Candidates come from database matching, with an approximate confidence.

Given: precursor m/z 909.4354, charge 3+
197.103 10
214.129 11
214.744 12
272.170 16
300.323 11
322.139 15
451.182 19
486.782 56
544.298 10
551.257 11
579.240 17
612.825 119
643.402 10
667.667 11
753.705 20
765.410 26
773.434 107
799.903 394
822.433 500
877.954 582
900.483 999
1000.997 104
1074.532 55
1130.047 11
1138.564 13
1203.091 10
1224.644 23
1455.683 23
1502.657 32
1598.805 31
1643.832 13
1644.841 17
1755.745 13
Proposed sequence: TGYEQFHSGPSPVDHDSLESKRPR 0.90
Monoisotopic mass: 2725.2845 Da
Bond coverage: 9 of 23
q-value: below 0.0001
Protein match: Nuclear receptor corepressor 1 (Ncor1, Q5RIM6)
Location: 88-111
Order not fixed by the main ion series: T1-Y3, H7-D14, S17-E19, S20-R22, P23-R24
Fragment ions:
| m/z | ion |
|---|---|
| 272.170 | y2 |
| 643.402 | y5 |
| 486.782 | y8(2+) |
| 544.298 | y9(2+) |
| 1224.644 | y10 |
| 612.825 | y10(2+) |
| 1000.997 | y18(2+) |
| 1074.532 | y19(2+) |
| 1138.564 | y20(2+) |
| 1203.091 | y21(2+) |
| 322.139 | b3 |
| 451.182 | b4 |
| 579.240 | b5 |
| 1502.657 | b14 |
| 1130.047 | y20-NH3(2+) |

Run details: Derived from Mus musculus. Sample conditions: material: nuclear extract; extract: GFP-trap immunoprecipitate. Peptides were generated by digestion with trypsin. Setup: Q Exactive HF-X, HCD.